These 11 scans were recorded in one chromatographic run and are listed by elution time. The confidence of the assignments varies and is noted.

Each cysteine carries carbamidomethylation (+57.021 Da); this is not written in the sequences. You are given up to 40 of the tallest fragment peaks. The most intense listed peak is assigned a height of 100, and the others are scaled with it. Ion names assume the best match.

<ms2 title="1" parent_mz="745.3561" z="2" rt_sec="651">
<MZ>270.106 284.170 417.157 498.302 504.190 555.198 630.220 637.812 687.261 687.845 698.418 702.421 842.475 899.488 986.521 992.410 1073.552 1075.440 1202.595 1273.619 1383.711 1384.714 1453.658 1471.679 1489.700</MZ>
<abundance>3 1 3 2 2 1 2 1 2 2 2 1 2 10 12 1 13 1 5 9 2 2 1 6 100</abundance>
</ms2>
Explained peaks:
ion	m/z
b3-H2O	270.106
y2	284.170
b4	417.157
y4	498.302
b5	504.190
y14^2	687.845
y6	698.418
y8	842.475
y9	899.488
y10	986.521
b11	992.410
y11	1073.552
b12-H2O	1075.440
y12	1202.595
y13	1273.619
parent	1489.700
Peptide candidates: {"DTAESSGGSSITIHK": 0.99}
Mods: none
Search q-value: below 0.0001
Observed mass: 1488.698 Da

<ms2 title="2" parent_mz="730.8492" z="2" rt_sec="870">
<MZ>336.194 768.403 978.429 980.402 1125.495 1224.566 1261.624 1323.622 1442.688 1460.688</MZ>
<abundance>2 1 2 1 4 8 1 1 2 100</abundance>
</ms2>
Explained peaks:
ion	m/z
b7	768.403
y9	978.429
y10	1125.495
y11	1224.566
y12	1323.622
parent	1460.688
Peptide candidates: {"HVVFGEVSDQESK": 0.90}
Mods: none
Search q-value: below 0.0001
Observed mass: 1459.684 Da

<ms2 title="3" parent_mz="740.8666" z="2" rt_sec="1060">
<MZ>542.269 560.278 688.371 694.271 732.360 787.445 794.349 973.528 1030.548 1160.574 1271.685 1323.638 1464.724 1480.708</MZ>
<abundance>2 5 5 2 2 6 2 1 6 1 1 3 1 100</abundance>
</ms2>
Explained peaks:
ion	m/z
y5	560.278
y6	688.371
b6	694.271
parent-NH3^2	732.360
y7	787.445
y8	973.528
y9	1030.548
parent	1480.708
Peptide candidates: {"TGYEGWVKPGMQK": 0.90}
Mods: none
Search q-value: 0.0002
Observed mass: 1479.719 Da

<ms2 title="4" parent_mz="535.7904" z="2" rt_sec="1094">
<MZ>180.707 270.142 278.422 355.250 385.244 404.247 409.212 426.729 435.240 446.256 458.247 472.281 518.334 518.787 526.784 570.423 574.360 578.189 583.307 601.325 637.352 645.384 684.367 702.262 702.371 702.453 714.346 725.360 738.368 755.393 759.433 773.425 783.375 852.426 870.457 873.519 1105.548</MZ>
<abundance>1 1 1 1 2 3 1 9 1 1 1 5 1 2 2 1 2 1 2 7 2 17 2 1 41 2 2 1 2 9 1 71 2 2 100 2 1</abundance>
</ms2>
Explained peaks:
ion	m/z
int PAT	270.142
y3	385.244
y8-H2O^2	426.729
y4	472.281
parent-H2O^2	526.784
y5-H2O	583.307
y5	601.325
y6-H2O	684.367
y6	702.371
y7-H2O	755.393
b8	783.375
y8	870.457
Peptide candidates: {"SLPATESPLR": 0.99}
Mods: none
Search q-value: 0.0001
Observed mass: 1069.566 Da

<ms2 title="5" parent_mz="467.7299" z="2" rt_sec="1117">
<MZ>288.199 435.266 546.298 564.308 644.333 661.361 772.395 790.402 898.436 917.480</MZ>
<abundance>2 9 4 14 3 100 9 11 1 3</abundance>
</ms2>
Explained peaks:
ion	m/z
y2	288.199
y3	435.266
y4-H2O	546.298
y4	564.308
y5-NH3	644.333
y5	661.361
y6-H2O	772.395
y6	790.402
Peptide candidates: {"GSEPEFLR": 0.99}
Mods: none
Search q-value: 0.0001
Observed mass: 933.445 Da

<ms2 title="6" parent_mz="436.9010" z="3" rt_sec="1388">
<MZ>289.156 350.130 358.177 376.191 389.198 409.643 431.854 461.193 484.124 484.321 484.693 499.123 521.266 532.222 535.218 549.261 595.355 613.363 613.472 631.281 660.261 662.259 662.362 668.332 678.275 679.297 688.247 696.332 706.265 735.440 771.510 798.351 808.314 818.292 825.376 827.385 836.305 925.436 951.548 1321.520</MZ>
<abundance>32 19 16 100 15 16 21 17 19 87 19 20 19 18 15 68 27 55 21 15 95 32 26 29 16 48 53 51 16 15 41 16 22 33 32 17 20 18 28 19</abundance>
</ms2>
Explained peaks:
ion	m/z
int YGE	350.130
y4	484.321
a5	521.266
b5	549.261
y5-H2O	595.355
y5	613.363
a6	668.332
b6-NH3	679.297
b6	696.332
b7	825.376
Peptide candidates: {"KYGEAFEVIPR": 0.90}
Mods: none
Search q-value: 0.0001
Observed mass: 1307.681 Da

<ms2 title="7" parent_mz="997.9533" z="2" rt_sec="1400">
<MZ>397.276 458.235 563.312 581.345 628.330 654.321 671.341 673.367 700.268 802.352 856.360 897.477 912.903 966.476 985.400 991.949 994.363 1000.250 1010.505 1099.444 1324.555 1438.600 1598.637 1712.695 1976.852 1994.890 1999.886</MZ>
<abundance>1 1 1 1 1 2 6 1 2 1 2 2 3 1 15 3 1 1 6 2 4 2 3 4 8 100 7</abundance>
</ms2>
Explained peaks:
ion	m/z
b4	397.276
b6-NH3	654.321
y5	700.268
y14^2	856.360
y15^2	912.903
y8	985.400
b9	1010.505
y9	1099.444
y11	1324.555
y12	1438.600
y13	1598.637
parent	1994.890
Peptide candidates: {"AVLLCNPQNPTSSCYDR": 0.99}
Mods: only the fixed ones
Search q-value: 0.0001
Observed mass: 1993.892 Da

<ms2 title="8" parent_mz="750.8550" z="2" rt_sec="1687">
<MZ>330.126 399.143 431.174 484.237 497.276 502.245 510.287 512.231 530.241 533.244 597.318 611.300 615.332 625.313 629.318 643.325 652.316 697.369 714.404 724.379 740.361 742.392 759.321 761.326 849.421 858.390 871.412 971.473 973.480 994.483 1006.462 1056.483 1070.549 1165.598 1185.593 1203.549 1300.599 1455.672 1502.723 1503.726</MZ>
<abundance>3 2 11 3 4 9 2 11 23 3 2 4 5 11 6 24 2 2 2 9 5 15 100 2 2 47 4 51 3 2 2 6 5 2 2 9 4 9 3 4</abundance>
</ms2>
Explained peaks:
ion	m/z
int DDV	330.126
b4	431.174
a5	502.245
b5-H2O	512.231
b5	530.241
a6	615.332
b6-H2O	625.313
b6	643.325
b7-H2O	724.379
b7	742.392
y7	759.321
y8	858.390
y9	971.473
y10	1070.549
y12	1300.599
Peptide candidates: {"SIDDVIVPEGDDAR": 0.90}
Mods: none
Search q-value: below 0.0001
Observed mass: 1499.695 Da

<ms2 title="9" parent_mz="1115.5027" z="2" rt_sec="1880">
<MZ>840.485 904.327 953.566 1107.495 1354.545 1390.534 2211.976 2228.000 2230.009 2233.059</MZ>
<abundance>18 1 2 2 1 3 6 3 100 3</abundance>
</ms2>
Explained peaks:
ion	m/z
y7	840.485
b8	904.327
y8	953.566
b12	1390.534
parent	2230.009
Peptide candidates: {"TDWAADDEEDELPQNQIIK": 0.60, "anything else": 0.40}
Observed mass: 2228.991 Da

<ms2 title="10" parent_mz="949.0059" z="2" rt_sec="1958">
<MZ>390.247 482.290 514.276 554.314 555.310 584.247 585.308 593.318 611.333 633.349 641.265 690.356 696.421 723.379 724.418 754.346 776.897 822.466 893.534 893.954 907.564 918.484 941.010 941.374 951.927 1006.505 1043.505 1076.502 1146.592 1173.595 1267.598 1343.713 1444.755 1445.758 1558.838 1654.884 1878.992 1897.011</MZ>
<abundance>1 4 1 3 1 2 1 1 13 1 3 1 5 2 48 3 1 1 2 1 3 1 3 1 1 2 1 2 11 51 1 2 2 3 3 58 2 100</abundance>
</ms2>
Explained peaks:
ion	m/z
int PITGI	482.290
b5	554.314
b6-H2O	593.318
b6	611.333
a7	696.421
b7	724.418
y7	918.484
y10	1173.595
y12	1343.713
y13	1444.755
y13 13C	1445.758
y15	1654.884
parent	1897.011
Peptide candidates: {"LEPITGIPASCQQLTLR": 0.90}
Mods: only the fixed ones
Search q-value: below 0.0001
Observed mass: 1895.997 Da

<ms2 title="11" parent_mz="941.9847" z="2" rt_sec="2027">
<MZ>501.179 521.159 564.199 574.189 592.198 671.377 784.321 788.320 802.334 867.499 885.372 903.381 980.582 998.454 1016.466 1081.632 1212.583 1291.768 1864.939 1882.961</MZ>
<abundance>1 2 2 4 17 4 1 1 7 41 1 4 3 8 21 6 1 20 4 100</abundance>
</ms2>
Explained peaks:
ion	m/z
b5	521.159
b6-H2O	574.189
b6	592.198
y7	671.377
b8-H2O	784.321
b8	802.334
y9	867.499
b9-H2O	885.372
b9	903.381
y10	980.582
b10-H2O	998.454
b10	1016.466
y11	1081.632
b12	1212.583
y13	1291.768
parent	1882.961
Peptide candidates: {"CSDTGAPITIPVGPATLGR": 0.90}
Mods: only the fixed ones
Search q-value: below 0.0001
Observed mass: 1881.955 Da

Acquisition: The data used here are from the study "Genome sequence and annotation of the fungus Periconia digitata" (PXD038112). Sample: Periconia digitata. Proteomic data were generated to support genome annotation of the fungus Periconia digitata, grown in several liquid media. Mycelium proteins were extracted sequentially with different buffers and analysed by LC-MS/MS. Proteins were proteolysed with trypsin. Mass spectrometer used: timsTOF Pro.